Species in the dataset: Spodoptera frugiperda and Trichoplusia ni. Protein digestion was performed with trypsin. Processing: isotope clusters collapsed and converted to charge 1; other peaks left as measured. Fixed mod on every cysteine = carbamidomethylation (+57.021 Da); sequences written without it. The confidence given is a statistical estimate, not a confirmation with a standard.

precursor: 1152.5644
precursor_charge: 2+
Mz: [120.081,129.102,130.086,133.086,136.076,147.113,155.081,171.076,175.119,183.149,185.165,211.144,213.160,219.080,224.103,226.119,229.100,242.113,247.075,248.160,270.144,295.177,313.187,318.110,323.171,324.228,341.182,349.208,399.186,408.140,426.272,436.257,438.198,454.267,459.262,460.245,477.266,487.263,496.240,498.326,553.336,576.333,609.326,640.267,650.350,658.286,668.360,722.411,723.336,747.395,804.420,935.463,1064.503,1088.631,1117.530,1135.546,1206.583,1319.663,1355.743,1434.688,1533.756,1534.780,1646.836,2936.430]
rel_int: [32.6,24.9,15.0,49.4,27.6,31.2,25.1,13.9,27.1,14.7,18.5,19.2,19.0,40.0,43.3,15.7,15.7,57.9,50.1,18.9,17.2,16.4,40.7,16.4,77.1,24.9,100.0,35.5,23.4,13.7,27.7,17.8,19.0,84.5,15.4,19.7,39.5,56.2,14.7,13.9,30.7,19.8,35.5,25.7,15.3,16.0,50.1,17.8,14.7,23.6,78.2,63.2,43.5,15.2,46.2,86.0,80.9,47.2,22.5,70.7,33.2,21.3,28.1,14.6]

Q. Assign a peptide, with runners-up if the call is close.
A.
  DMAPGSVIVDLAAEMGGNVQTTK	0.99

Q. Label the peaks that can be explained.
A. 129.10 [y1-H2O], 130.09 [y1-NH3], 147.11 [y1], 155.08 [int PG], 185.17 [int VI-CO], 213.16 [int VI], 219.08 [a2], 224.10 [int PGS-H2O], 226.12 [int APG], 242.11 [int PGS], 247.08 [b2], 248.16 [y2], 318.11 [b3], 341.18 [int PGSV], 349.21 [y3], 454.27 [int PGSVI], 460.25 [y4-NH3], 477.27 [y4], 553.34 [int PGSVIV], 576.33 [y5], 658.29 [b7], 747.40 [y7], 804.42 [y8], 935.46 [y9], 1064.50 [y10], 1117.53 [y11-H2O], 1135.55 [y11], 1206.58 [y12], 1319.66 [y13], 1434.69 [y14], 1533.76 [y15], 1646.84 [y16]

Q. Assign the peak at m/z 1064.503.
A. m/z 1064.503, ion y10, the last 10 residues (EMGGNVQTTK), charge 1+.

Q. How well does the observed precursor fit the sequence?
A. From the calculated m/z, 1152.5641, an error of +0.2 ppm follows.

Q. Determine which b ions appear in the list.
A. b2, b3 and b7.

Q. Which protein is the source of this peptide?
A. NAD(P) transhydrogenase, mitochondrial (LOC118262413, A0A9R0CUD9, Spodoptera frugiperda), residues 313 to 335 (shared; other genes: 1).